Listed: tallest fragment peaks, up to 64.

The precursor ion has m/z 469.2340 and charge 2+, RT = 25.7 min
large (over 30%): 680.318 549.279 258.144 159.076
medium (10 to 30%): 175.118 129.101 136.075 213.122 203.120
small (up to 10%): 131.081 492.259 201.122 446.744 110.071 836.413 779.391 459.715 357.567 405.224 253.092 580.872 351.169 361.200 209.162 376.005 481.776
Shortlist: {"TGVMGSVMR": "99%"}
Formula: C37H68N12O12S2; Protein's organism: Mycolicibacterium smegmatis; Observed mass: 936.453 Da; Order not shown by the fragments: V7-M8
Explained peaks:
ion	m/z
a2	131.081
b2	159.076
y1	175.118
b3	258.144
y3	405.224
y4	492.259
y5	549.279
y6	680.318
y7	779.391
y8	836.413

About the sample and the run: The sample under study is from Mycolicibacterium smegmatis. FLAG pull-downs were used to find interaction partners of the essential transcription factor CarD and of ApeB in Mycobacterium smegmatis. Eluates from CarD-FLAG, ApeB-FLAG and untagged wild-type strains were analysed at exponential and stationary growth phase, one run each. Conditions of this sample: material: cells; genotype: CarD-FLAG; treatment: anhydrotetracycline induction; dose: 1 ng/mL anhydrotetracycline; time: stationary phase (24 h); medium: Middlebrook 7H9 with 0.2% glycerol and 0.05% Tween 80; extract: anti-FLAG immunoprecipitation eluate. Protease used: trypsin. The instrument was Orbitrap Fusion Lumos, and the fragmentation method was HCD.